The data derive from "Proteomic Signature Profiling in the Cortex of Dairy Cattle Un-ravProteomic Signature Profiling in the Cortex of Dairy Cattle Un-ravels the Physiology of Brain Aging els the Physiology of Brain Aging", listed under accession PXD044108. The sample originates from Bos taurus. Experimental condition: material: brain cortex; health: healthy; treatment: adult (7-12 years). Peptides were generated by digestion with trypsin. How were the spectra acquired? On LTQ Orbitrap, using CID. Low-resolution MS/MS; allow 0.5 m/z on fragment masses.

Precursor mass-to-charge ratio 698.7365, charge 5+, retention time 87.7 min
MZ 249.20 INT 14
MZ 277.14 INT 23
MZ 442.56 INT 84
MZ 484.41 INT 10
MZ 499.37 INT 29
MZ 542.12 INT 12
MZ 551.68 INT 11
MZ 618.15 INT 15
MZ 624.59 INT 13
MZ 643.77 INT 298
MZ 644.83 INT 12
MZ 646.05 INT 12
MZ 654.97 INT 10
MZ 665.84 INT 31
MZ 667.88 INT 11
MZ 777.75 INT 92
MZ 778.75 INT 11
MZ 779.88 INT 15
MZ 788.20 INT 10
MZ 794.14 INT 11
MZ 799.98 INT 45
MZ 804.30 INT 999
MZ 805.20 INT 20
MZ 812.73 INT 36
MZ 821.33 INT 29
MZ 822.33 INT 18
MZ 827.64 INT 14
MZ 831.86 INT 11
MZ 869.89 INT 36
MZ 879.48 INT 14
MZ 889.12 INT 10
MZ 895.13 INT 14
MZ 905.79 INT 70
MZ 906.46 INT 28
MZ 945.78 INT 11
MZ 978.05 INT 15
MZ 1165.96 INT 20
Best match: FEPGQSHAGVVQYSHNQMQEHVDLRDPNIR with an M+1 precursor (weak, 55%); alternatively FEPGQSHAGVVQYSHNQMQ(+0.98)EHVDLRDPNIR (very weak, 5%); alternatively FEPGQSHAGVVQYSHNQ(+0.98)MQEHVDLRDPNIR (very weak, 5%)
Observed mass: 3488.646 Da (M+1 peak)
Peak assignments under the best match:
| m/z | ion |
|---|---|
| 804.30 | b15-H2O²⁺ or b15-NH3²⁺ |
| 442.56 | y7²⁺ |
| 869.89 | b16²⁺ |
| 812.73 | b15²⁺ |
| 499.37 | y4 |
| 277.14 | b2 |